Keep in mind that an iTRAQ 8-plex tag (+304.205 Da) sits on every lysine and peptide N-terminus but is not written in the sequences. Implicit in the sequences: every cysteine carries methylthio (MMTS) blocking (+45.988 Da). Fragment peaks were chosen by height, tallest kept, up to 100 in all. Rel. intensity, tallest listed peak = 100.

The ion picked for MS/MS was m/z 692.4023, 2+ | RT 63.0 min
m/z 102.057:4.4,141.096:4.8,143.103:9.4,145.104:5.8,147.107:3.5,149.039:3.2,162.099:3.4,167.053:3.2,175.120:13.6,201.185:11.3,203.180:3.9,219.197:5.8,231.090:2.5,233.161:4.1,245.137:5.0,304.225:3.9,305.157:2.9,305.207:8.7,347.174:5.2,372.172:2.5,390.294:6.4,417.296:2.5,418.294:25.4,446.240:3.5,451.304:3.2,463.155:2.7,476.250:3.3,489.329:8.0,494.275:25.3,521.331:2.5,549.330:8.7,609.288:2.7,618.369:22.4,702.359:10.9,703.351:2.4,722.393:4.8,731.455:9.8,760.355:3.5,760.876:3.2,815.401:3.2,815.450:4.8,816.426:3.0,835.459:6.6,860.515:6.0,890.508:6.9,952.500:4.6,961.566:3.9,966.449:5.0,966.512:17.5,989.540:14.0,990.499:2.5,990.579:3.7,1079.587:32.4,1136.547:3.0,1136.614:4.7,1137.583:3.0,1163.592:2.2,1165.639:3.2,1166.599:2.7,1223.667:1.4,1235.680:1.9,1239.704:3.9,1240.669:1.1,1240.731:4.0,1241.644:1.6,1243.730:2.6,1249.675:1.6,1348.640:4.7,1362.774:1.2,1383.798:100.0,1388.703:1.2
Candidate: LMLLDATFR
ID confidence: very strong
PTMs: only the fixed ones
Elemental formula: C56[13C]7H106N15[15N]O16S
Monoisotopic mass: 1382.7899 Da
Error: +0.1 ppm
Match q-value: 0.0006
Source protein: Neutral cholesterol ester hydrolase 1 (NCEH1, Q6PIU2)
Location: 33-41
What each peak is: 175.120 [y1], 305.157 [y5^2+], 418.294 [b1], 494.275 [y4], 549.330 [b2], 609.288 [y5], 722.393 [y6], 835.459 [y7], 961.566 [b6], 966.512 [y8], 1383.798 [parent]

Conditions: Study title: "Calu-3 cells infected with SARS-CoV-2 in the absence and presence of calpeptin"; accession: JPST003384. Organism: Homo sapiens. Digestion protease: trypsin. Measurements were performed with TripleTOF 5600 as the instrument.